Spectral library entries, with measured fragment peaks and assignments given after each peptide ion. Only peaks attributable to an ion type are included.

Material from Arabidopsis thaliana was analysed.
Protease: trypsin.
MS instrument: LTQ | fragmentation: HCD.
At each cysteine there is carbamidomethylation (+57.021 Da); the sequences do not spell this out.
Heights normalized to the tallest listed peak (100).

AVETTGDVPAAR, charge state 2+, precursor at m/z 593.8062
102.0553	9	immonium E
143.1177	100	a2
169.0968	10	int PA
171.1125	85	b2
175.1194	28	y1
185.0914	16	int TT-H2O
201.1229	7	int VE-CO
203.1023	14	int TT
213.0854	12	int ET-H2O
229.1166	11	int VE
231.0966	9	int ET
240.1333	9	int PAA
274.1023	7	int TGD
300.1544	17	b3
397.2167	7	y4-NH3
414.2452	62	y4
484.2415	7	b5-H2O
513.3137	55	y5
628.3397	12	y6
685.3618	50	y7
786.4096	40	y8
887.4568	42	y9
998.4849	7	y10-H2O
1016.4967	26	y10
How sure: 0.99

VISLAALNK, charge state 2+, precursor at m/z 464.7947
129.1019	32	y1-H2O
130.0859	15	y1-NH3
147.1123	27	y1
185.1643	100	a2
213.1591	26	b2
261.1575	61	y2
272.1599	11	int SLA
282.1805	6	b3-H2O
343.1961	16	int SLAA
374.2382	9	y3
445.2758	8	y4
516.3113	12	y5
629.3962	6	y6
716.4282	50	y7
How sure: 0.99